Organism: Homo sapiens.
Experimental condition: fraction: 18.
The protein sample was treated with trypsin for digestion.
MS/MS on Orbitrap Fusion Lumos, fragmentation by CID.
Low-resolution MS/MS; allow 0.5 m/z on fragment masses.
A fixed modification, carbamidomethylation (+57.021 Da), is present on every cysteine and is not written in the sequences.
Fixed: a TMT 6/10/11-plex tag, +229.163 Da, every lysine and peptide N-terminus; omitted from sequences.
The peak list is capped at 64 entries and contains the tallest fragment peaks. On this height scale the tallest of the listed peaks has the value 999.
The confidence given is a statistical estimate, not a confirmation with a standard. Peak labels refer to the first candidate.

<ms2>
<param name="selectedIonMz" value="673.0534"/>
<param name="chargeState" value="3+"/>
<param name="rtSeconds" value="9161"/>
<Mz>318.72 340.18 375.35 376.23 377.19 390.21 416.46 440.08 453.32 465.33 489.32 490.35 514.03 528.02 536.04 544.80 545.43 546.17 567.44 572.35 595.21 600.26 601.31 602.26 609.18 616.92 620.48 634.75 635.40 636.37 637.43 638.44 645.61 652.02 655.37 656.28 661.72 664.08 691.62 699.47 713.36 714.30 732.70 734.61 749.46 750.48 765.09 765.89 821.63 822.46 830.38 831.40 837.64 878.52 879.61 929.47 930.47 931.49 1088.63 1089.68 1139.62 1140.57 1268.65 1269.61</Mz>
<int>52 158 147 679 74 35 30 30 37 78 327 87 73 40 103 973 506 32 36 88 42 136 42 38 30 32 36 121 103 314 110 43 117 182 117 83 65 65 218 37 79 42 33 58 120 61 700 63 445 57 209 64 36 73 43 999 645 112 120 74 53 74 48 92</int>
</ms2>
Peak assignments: [(376.23, "y1 +K"), (489.32, "y2 +I"), (636.37, "y3 +M[Oxidation]"), (318.72, "y3^2+"), (749.46, "y4 +I"), (375.35, "y4^2+"), (878.52, "y5 +E"), (1088.63, "y7 +PL"), (544.80, "y7^2+"), (830.38, "b5"), (929.47, "b6 +V"), (465.33, "b6^2+"), (1139.62, "b8 +PL"), (1268.65, "b9 +E"), (634.75, "b9^2+"), (691.62, "b10^2+ +I"), (765.09, "b11^2+ +M[Oxidation]"), (821.63, "b12^2+ +I"), (536.04, "y7-H2O^2+"), (377.19, "y1 isotope"), (490.35, "y2 isotope"), (637.43, "y3 isotope"), (750.48, "y4 isotope"), (831.40, "b5 isotope"), (879.61, "y5 isotope"), (930.47, "b6 isotope"), (1089.68, "y7 isotope")]
Candidates:
1. LDEGWVPLEIM[Oxidation]IK, probability 99%
Modifications: oxidation on M11
Elemental formula: C88[13C]8H155N17[15N]2O25S
Calculated mass: 2016.1371 Da
Intensity explained: 71%
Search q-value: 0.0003
Taxon: Homo sapiens
Order not fixed by the main ion series: L1-W5, P7-L8